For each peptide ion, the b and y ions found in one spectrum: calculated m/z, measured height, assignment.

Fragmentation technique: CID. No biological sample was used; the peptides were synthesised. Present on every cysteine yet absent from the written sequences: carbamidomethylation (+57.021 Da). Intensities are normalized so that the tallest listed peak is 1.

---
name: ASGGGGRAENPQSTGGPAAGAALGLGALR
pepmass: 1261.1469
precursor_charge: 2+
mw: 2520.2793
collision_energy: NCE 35
peak_list:
  387.1623: 0.01  # b6
  416.2616: 0.05  # y4
  529.3456: 0.04  # y5
  543.2634: 0.14  # b7
  586.3671: 0.25  # y6
  614.3005: 0.08  # b8
  626.3621: 0.02  # y15^2
  635.7922: 0.02  # b14^2
  664.3029: 0.03  # b15^2
  692.8137: 0.02  # b16^2
  699.4512: 0.16  # y7
  720.4019: 0.01  # y17^2
  741.3400: 0.02  # b17^2
  743.3431: 0.65  # b9
  770.4883: 0.14  # y8
  776.8586: 0.04  # b18^2
  812.3771: 0.05  # b19^2
  832.9576: 0.02  # y19^2
  840.8879: 0.15  # b20^2
  841.5254: 0.16  # y9
  857.3860: 0.54  # b10
  876.4064: 0.03  # b21^2
  889.9790: 0.01  # y20^2
  898.5469: 0.37  # y10
  911.9250: 0.02  # b22^2
  954.4388: 0.06  # b11
  968.4670: 0.02  # b23^2
  969.5840: 0.25  # y11
  996.9777: 0.02  # b24^2
  1040.6211: 0.06  # y12
  1053.5198: 0.02  # b25^2
  1068.0695: 0.04  # y23^2
  1082.4973: 0.24  # b12
  1096.5802: 0.10  # y24^2
  1117.5491: 0.04  # b27^2
  1125.0909: 0.10  # y25^2
  1137.6738: 0.39  # y13
  1153.6017: 0.15  # y26^2
  1169.5294: 0.13  # b13
  1174.0911: 0.07  # b28^2
  1182.1123: 0.33  # y27^2
  1194.6953: 0.30  # y14
  1225.6284: 0.10  # y28^2
  1251.7168: 0.52  # y15
  1270.5770: 0.04  # b14
  1327.5985: 0.14  # b15
  1352.7645: 0.31  # y16
  1384.6200: 0.20  # b16
  1439.7965: 0.33  # y17
  1481.6727: 0.03  # b17
  1552.7098: 0.14  # b18
  1567.8551: 0.07  # y18
  1623.7469: 0.18  # b19
  1664.9078: 1.00  # y19
  1680.7684: 0.08  # b20
  1751.8055: 0.09  # b21
  1778.9508: 0.71  # y20
  1822.8427: 0.11  # b22
  1907.9934: 0.17  # y21
  1935.9268: 0.10  # b23
  1979.0305: 0.17  # y22
  1992.9482: 0.05  # b24

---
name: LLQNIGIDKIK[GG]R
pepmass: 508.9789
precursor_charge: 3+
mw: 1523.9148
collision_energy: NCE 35
peak_list:
  227.1754: 0.07  # b2
  329.7216: 0.01  # y4^2
  355.2340: 0.01  # b3
  387.2350: 0.01  # y5^2
  472.2878: 0.11  # y7^2
  528.8298: 0.02  # y8^2
  582.3610: 0.01  # b5
  585.8513: 0.11  # y9^2
  649.8806: 1.00  # y10^2
  706.4226: 0.07  # y11^2

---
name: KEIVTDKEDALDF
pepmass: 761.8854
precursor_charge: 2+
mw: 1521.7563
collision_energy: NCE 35
peak_list:
  258.1448: 0.04  # b2
  281.1132: 0.04  # y2
  371.2289: 0.06  # b3
  465.2344: 0.01  # y4
  470.2973: 0.14  # b4
  529.7719: 0.04  # b9^2
  565.2904: 0.03  # b10^2
  571.3450: 0.06  # b5
  621.8325: 0.18  # b11^2
  679.3459: 1.00  # b12^2
  686.3719: 0.13  # b6
  709.3039: 0.01  # y6
  814.4669: 0.05  # b7
  837.3989: 0.10  # y7
  943.5095: 0.05  # b8
  952.4258: 0.07  # y8
  1053.4735: 0.19  # y9
  1058.5364: 0.13  # b9
  1129.5735: 0.09  # b10
  1152.5419: 0.11  # y10
  1242.6576: 0.09  # b11
  1265.6260: 0.10  # y11
  1394.6686: 0.09  # y12

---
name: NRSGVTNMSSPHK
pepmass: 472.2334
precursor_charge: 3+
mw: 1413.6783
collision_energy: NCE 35
peak_list:
  147.1128: 0.03  # y1
  234.6319: 0.07  # y4^2
  257.6403: 0.01  # b5^2
  271.1513: 0.03  # b2
  278.1479: 0.05  # y5^2
  284.1717: 0.13  # y2
  308.1641: 0.12  # b6^2
  343.6682: 0.11  # y6^2
  358.1833: 0.02  # b3
  365.1855: 0.15  # b7^2
  381.2245: 0.14  # y3
  400.6896: 0.21  # y7^2
  415.2048: 0.08  # b4
  430.7058: 0.24  # b8^2
  451.2134: 0.44  # y8^2
  500.7477: 0.03  # y9^2
  514.2732: 0.50  # b5
  517.7378: 0.02  # b10^2
  555.2885: 1.00  # y5
  566.2642: 0.02  # b11^2
  572.7744: 0.03  # y11^2
  615.3209: 0.30  # b6
  634.7936: 0.38  # b12^2
  686.3290: 0.32  # y6
  729.3638: 0.48  # b7
  800.3719: 0.15  # y7
  860.4043: 0.05  # b8
  901.4196: 0.02  # y8